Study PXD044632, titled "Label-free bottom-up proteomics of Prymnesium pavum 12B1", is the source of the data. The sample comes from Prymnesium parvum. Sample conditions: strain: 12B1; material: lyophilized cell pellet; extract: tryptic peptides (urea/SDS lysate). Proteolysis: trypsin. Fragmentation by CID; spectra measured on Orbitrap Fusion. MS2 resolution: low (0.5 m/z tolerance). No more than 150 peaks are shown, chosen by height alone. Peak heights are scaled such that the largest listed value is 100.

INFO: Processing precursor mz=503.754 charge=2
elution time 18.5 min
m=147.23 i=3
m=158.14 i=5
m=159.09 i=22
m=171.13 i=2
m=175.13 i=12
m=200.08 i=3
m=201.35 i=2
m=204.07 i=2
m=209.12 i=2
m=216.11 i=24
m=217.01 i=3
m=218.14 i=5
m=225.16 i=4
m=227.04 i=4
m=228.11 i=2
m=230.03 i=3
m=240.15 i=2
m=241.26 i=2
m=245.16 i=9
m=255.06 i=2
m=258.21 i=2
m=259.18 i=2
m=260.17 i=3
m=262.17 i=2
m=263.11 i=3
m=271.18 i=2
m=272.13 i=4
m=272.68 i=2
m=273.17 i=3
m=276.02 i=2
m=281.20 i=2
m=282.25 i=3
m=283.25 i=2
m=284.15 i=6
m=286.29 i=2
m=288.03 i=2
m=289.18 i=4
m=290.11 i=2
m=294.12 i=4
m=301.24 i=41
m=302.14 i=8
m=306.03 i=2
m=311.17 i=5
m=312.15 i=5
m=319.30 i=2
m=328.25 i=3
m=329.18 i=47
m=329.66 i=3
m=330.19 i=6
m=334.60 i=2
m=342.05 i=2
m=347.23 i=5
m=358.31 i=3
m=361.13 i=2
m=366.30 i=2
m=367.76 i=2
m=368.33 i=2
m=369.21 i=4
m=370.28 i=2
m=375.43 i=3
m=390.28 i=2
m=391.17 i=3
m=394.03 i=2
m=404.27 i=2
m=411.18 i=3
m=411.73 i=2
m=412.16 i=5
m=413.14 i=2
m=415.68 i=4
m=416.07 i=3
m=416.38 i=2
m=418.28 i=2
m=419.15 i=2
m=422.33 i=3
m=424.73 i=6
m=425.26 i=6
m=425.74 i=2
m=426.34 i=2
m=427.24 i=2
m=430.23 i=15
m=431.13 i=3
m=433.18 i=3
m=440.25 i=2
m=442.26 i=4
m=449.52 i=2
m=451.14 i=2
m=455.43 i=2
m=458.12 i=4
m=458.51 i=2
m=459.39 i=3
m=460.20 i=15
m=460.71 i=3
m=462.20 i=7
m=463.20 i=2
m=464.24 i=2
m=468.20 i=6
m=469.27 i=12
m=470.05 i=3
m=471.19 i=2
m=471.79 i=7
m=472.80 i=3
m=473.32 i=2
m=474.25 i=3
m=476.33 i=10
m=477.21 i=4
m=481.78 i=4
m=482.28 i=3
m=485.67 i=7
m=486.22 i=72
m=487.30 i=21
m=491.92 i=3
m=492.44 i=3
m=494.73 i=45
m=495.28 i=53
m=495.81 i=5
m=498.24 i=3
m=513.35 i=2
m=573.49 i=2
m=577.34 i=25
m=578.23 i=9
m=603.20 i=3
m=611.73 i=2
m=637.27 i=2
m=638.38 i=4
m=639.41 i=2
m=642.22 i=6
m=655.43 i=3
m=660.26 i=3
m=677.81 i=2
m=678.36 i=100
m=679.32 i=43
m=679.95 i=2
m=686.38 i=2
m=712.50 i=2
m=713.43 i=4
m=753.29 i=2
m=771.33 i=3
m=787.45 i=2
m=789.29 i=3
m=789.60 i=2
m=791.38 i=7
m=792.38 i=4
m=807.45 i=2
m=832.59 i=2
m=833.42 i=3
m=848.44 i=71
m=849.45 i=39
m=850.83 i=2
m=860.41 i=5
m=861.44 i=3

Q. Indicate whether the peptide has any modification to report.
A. No.

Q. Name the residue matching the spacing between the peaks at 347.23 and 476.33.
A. The observed gap, 129.10, agrees with the residue mass of glutamate (E), 129.04.

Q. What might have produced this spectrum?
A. {"SAGLTTEEAK": 0.99}

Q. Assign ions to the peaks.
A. 678.36 y6, 848.44 y8, 329.18 b4, 494.73 precursor-H2O²⁺, 679.32 y6 isotope, 301.24 a4, 849.45 y8 isotope, 577.34 y5, 216.11 b3, 159.09 b2, 460.20 y9²⁺, 430.23 b5, 476.33 y4, 578.23 y5 isotope, 218.14 y2, 311.17 b4-H2O, 347.23 y3, 860.41 b9, 477.21 y4 isotope, 861.44 b9 isotope, 789.29 b8, 771.33 b8-H2O, 431.13 b5 isotope